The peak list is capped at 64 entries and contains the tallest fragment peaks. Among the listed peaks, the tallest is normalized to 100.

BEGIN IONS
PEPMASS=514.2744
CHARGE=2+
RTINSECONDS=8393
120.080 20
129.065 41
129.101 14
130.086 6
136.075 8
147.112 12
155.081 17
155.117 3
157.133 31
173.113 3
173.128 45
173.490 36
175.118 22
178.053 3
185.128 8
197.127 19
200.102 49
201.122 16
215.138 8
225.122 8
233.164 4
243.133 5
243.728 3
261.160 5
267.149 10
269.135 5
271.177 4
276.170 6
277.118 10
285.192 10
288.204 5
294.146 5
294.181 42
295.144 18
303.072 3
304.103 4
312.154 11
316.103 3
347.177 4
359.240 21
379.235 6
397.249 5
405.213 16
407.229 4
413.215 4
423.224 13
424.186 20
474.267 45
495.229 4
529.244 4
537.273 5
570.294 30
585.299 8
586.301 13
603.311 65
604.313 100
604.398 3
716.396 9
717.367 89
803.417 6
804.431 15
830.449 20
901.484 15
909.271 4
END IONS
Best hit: [Gln->pyro-Glu]-QISLEDALR, 99%
Mods: cyclisation to pyroglutamate on the N-terminus | Precursor error: -0.3 ppm | Intensity explained: 22% | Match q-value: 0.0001 | Measured neutral mass: 1026.534 Da | Residues whose order the peaks leave open: Q1-I2
Ion assignments: 603.31 -> y5, 474.27 -> y4, 175.12 -> y1, 359.24 -> y3, 197.13 -> a2, 312.15 -> b3, 716.40 -> y6, 585.30 -> y5-H2O, 225.12 -> b2, 803.42 -> y7, 294.15 -> b3-H2O, 288.20 -> y2, 407.23 -> b4-H2O, 271.18 -> y2-NH3
Probably mixed in: GAAIFFEFK [z=2] - 129.07 -> b2, 147.11 -> y1, 200.10 -> b3, 294.18 -> y2, 423.22 -> y3, 570.29 -> y4, 830.45 -> y6, 901.48 -> y7

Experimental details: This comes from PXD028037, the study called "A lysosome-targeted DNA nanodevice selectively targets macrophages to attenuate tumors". The sample was sourced from Mus musculus. Digestion of the proteins employed trypsin. For these measurements the instrument was Orbitrap Fusion Lumos and fragmentation was done by HCD.